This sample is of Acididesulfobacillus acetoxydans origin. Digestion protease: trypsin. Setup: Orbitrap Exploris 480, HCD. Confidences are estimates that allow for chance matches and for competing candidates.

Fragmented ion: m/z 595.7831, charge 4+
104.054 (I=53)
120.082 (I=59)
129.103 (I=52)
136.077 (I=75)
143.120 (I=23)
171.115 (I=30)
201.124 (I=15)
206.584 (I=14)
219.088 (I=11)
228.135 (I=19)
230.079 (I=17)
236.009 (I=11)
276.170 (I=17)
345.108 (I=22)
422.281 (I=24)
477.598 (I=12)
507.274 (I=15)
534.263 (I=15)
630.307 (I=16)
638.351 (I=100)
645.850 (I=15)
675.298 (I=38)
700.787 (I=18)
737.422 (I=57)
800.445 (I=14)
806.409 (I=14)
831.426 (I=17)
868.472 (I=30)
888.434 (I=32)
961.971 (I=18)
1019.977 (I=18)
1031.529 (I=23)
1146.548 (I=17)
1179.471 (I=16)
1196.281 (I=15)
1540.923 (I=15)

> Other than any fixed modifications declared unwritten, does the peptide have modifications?
No.

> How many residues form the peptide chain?
20 residues long.

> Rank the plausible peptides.
LGGDDFDQRVMDYMVSEFKK
Probability: 99%

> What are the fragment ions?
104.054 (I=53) M immonium
120.082 (I=59) F immonium
129.103 (I=52) y1-H2O
136.077 (I=75) Y immonium
143.120 (I=23) a2
171.115 (I=30) b2
201.124 (I=15) ?
206.584 (I=14) ?
219.088 (I=11) ?
228.135 (I=19) b3
230.079 (I=17) internal GGD
236.009 (I=11) ?
276.170 (I=17) internal FK
345.108 (I=22) internal GGDD
422.281 (I=24) y3
477.598 (I=12) ?
507.274 (I=15) ?
534.263 (I=15) ?
630.307 (I=16) y10-H2O^2+
638.351 (I=100) y5
645.850 (I=15) ?
675.298 (I=38) b12^2+
700.787 (I=18) ?
737.422 (I=57) y6
800.445 (I=14) ?
806.409 (I=14) ?
831.426 (I=17) ?
868.472 (I=30) y7
888.434 (I=32) y14^2+
961.971 (I=18) y15^2+
1019.977 (I=18) ?
1031.529 (I=23) y8
1146.548 (I=17) y9
1179.471 (I=16) ?
1196.281 (I=15) ?
1540.923 (I=15) ?

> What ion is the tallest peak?
Ion: y5. m/z: 638.351. Corresponds to the last 5 residues (SEFKK), charge 1+.

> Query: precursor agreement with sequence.
From the calculated m/z, 595.7792, an error of +6.6 ppm follows.